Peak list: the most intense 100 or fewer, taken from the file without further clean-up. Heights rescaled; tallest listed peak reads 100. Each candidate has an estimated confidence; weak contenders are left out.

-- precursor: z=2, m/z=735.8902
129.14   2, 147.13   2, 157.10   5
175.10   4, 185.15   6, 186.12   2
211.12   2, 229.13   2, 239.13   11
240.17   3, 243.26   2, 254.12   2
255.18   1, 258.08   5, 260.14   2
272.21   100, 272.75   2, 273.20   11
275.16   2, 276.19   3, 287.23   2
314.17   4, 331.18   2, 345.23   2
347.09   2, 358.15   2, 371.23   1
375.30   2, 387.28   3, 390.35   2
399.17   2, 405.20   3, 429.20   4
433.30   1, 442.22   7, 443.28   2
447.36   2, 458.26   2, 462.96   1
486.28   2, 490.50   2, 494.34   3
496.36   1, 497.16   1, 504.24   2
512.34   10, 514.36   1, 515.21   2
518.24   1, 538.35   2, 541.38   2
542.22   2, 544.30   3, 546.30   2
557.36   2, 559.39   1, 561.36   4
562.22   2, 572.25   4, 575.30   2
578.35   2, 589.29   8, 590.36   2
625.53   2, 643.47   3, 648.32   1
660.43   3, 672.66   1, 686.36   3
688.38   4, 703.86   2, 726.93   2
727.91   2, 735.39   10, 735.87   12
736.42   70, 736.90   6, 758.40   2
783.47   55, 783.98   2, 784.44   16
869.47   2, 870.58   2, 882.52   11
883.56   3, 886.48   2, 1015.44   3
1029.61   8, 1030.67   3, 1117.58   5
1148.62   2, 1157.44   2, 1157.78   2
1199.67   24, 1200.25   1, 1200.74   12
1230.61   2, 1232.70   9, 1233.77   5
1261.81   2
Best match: ALEQFVPGGGKDPR (0.99)
Chemical formula: C65H103N19O20
Monoisotopic mass: 1469.7627 Da
Precursor error: +2.2 ppm
Bond coverage: 9 of 13
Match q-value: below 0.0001
Protein: Short-chain dehydrogenase/reductase SDR (Nmar_1043, A9A3K7)
Protein positions: 473-486
Organism: Nitrosopumilus maritimus
Measured neutral mass: 1469.766 Da
Order not fixed by the main ion series: A1-L2, G8-K11
Assignments: y_1 (175.10); b_2 (185.15); y_2-H2O (254.12); y_2 (272.21); b_3 (314.17); y_3 (387.28); b_4 (442.22); b_4 M+1 (443.28); a_5 (561.36); b_5 (589.29); b_5 M+1 (590.36); a_6 (660.43); y_7 (686.36); b_6 (688.38); precursor-H2O++ (726.93); y_8 (783.47); y_9 (882.52); y_9 M+1 (883.56); y_10 (1029.61); y_10 M+1 (1030.67); b_12 (1199.67)

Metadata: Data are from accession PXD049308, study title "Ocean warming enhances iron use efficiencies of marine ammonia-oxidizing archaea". The sample material stems from Nitrosopumilus maritimus SCM1. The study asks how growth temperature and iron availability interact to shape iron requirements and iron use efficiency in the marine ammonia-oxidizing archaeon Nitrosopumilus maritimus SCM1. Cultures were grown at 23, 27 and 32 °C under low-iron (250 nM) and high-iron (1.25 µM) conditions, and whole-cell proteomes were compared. Experimental condition: strain: SCM1; material: whole cells; medium: trace metal clean medium with 1 mM ammonia. enzyme=trypsin. Which instrument? Orbitrap Fusion. Fragment m/z values are accurate only to about 0.5.